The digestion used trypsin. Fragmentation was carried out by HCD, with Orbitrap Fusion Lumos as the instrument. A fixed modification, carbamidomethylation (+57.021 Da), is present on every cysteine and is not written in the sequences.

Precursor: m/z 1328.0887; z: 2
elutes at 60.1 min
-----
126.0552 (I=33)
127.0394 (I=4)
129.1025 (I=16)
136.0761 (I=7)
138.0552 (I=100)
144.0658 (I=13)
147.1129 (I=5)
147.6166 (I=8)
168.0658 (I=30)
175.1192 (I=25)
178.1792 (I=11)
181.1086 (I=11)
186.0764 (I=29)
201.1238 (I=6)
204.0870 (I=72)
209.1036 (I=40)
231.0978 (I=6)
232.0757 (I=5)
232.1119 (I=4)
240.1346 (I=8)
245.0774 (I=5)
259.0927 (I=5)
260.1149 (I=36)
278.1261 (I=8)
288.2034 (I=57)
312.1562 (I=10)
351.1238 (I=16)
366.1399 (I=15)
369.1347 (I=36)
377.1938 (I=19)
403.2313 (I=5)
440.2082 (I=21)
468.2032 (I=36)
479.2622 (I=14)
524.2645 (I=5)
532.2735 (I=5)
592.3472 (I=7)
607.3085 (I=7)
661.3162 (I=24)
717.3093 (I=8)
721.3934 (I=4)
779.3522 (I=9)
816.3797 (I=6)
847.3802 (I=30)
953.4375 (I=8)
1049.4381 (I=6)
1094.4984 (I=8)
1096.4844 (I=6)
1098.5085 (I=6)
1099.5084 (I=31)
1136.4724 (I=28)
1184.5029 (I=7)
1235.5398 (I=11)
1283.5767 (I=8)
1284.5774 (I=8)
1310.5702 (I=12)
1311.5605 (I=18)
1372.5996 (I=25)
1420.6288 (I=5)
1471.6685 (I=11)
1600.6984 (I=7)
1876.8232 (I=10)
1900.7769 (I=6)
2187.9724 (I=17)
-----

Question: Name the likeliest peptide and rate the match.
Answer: HACVPVDFEEVHVSSN(+0.98)ADEEDIR
Match probability: 0.98

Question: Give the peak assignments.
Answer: 288.2034 = y2 | 209.1036 = b2 | 369.1347 = b3 | 468.2032 = b4 | 847.3802 = y7 | 1136.4724 = y10 | 1372.5996 = y12 | 175.1192 = y1 | 661.3162 = y5 | 440.2082 = a4 | 2187.9724 = y19 | 351.1238 = b3-H2O | 181.1086 = a2 | 1471.6685 = y13 | 1235.5398 = y11 | 1876.8232 = y16 | 312.1562 = int PVD | 779.3522 = b7 | 1094.4984 = y19++ | 1284.5774 = b11 13C | 717.3093 = int PVDFEE | 1283.5767 = b11 | 1184.5029 = b10 | 1600.6984 = y14 | 1049.4381 = y9 | 231.0978 = int EE-CO | 1420.6288 = b12 | 259.0927 = int EE | 232.0757 = int AC | 245.0774 = int DE | 532.2735 = y4 | 403.2313 = y3

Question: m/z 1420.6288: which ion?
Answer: m/z 1420.6288 represents b12, namely the first 12 residues (HACVPVDFEEVH), charge 1+.

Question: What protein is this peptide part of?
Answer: Isocitrate dehydrogenase [NAD] subunit gamma, mitochondrial (IDH3G, P51553, Homo sapiens), residues 79 to 101 (other genes whose proteins hold it: 1).